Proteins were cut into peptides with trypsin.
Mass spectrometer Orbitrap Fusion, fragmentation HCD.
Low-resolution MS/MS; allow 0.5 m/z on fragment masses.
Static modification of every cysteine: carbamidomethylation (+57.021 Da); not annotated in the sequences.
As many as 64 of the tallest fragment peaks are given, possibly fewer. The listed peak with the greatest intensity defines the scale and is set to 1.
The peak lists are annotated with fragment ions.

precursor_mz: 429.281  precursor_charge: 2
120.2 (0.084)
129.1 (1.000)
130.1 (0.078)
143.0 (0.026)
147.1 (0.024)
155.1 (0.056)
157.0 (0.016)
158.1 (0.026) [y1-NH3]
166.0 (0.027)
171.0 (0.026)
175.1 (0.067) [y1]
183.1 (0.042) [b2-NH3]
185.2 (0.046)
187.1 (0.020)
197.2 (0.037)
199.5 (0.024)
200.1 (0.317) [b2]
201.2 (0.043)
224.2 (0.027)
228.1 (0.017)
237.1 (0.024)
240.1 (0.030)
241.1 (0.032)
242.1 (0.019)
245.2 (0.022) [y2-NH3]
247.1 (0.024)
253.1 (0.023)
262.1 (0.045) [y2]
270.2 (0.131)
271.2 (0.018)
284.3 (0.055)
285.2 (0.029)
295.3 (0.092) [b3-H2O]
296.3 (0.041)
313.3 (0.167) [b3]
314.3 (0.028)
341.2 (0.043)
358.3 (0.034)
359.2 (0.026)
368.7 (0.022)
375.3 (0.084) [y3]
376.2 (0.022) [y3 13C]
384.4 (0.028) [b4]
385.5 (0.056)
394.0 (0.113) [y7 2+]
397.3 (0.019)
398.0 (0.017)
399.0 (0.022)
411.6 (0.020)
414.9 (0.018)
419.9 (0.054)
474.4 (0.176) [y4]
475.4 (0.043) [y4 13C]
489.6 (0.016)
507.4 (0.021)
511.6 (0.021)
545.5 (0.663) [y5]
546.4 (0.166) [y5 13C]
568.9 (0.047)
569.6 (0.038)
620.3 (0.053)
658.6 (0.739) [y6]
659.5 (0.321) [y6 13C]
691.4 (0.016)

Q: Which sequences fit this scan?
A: AKIAVISR
Certainty: very strong

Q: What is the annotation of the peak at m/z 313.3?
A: At m/z 313.3 the ion is b3, which denotes the first 3 residues (AKI), charge 1+.

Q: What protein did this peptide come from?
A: Transcription termination/antitermination protein NusA (nusA, A0A2N9AQV6), residues 239 to 246.

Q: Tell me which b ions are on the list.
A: b2, b3 and b4.